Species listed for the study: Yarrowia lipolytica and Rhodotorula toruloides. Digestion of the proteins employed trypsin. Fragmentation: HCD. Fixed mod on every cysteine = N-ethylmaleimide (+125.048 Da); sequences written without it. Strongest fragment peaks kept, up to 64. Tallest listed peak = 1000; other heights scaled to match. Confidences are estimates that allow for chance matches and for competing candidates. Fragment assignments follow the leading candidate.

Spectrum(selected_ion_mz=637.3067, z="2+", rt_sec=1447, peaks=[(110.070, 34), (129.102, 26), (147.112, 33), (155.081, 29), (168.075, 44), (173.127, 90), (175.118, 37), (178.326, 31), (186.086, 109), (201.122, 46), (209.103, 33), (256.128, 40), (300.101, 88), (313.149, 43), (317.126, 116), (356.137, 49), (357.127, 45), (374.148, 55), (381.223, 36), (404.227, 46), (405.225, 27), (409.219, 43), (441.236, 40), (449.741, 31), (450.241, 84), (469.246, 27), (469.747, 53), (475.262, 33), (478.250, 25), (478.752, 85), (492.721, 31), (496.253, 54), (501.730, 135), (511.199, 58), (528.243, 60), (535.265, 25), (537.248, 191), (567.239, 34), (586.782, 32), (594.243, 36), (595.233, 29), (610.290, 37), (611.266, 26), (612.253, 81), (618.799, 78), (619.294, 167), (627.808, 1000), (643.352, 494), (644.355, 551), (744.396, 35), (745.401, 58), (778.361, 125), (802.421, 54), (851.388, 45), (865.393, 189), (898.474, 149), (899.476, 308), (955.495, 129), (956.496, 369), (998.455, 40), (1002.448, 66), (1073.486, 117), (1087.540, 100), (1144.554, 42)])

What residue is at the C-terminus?
That is lysine (K).

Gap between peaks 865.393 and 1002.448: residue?
The two peaks differ by 137.055; this matches histidine (H), residue mass 137.059.

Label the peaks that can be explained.
147.112 = y1 +K; 778.361 = y6; 865.393 = y7 +S; 1002.448 = y8 +H; 501.730 = y8(2+); 1073.486 = y9 +A; 537.248 = y9(2+); 586.782 = y10(2+) +V; 201.122 = b2 +TV; 409.219 = b4 +AH; 496.253 = b5 +S; 851.388 = b8 +PEE; 998.455 = b9 +F; 129.102 = y1-H2O; 492.721 = y8-H2O(2+); 528.243 = y9-H2O(2+); 173.127 = a2; 381.223 = a4; 110.070 = imm. H

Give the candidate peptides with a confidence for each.
#1 TVAHSPEEFEK | high, 99%
Another precursor seems to contribute: QGMGPGTPAAGTAR, charge 2, m/z 636.31; its peaks: 175.118 = y1; 186.086 = b2; 317.126 = b3; 374.148 = b4; 404.227 = y4; 475.262 = y5; 643.352 = y7; 744.396 = y8; 898.474 = y10; 955.495 = y11